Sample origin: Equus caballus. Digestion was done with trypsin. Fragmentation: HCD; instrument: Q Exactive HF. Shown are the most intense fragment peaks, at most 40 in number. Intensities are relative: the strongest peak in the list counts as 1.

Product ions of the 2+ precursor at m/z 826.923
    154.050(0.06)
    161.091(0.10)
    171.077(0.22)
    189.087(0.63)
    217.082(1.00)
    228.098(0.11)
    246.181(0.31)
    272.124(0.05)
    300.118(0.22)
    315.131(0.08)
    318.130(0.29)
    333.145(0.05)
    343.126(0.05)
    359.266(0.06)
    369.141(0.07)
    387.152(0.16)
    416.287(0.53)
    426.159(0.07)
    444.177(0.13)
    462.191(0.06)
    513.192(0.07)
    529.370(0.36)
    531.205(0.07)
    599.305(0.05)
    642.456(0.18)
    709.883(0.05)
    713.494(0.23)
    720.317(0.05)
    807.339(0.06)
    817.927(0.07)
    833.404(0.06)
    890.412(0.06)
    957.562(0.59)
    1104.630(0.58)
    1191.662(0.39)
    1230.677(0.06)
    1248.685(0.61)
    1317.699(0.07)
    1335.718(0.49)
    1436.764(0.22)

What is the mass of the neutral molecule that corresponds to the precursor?
1651.831 Da [(m/z − 1.00728) × 2].

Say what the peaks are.
- y2 +VK, 246.181
- y3 +I, 359.266
- y4 +G, 416.287
- y5 +L, 529.370
- y6 +L, 642.456
- y7 +A, 713.494
- y9 +ED, 957.562
- y10 +F, 1104.630
- y11 +S, 1191.662
- y12 +G, 1248.685
- y13 +S, 1335.718
- y14 +T, 1436.764
- b2 +SE, 217.082
- b3 +T, 318.130
- y12-H2O, 1230.677
- y13-H2O, 1317.699
- y14-H2O(2+), 709.883
- b3-H2O, 300.118
- b4-H2O, 387.152
- b5-H2O, 444.177
- b6-H2O, 531.205
- a2, 189.087

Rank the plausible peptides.
SETSGSFEDALLGIVK
How sure: 99%
Other candidates: nothing close

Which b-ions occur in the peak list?
b2 and b3.

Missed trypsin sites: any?
No, none.